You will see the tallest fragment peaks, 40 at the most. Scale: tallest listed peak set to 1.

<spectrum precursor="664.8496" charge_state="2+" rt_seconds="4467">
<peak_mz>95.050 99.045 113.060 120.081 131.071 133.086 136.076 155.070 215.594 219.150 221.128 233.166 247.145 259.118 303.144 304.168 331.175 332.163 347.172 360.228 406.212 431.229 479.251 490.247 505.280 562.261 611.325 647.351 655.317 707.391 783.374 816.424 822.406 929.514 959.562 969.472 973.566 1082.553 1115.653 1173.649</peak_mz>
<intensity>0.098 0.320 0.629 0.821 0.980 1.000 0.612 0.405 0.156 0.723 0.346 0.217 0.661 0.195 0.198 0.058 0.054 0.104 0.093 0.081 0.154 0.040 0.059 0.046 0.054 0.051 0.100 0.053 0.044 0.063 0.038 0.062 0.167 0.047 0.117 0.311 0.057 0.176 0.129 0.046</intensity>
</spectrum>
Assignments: imm F (120.081), a2 (219.150), b2 (247.145), y8 (969.472), y9 (1082.553), y7 (822.406), y3 (406.212), internal TVM (332.163), b3 (360.228), y4 (505.280)
Peptide call: VFLFDTTVMQK - 99%
Calculated mass: 1327.6846 Da; Precursor error: +0.0 ppm; Backbone bonds with an ion: 5 of 10; Source protein: Uncharacterized protein (PF3D7_1448300, Q8IKZ0); Protein positions: 1244-1254; Species: Plasmodium falciparum; Residues the ladder does not order: V1-F2, D5-T7, M9-K11

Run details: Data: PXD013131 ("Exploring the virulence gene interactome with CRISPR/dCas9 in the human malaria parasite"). The sample was prepared from Plasmodium falciparum 3D7. Digestion protease: trypsin. Spectra were recorded on Q Exactive HF-X using HCD fragmentation.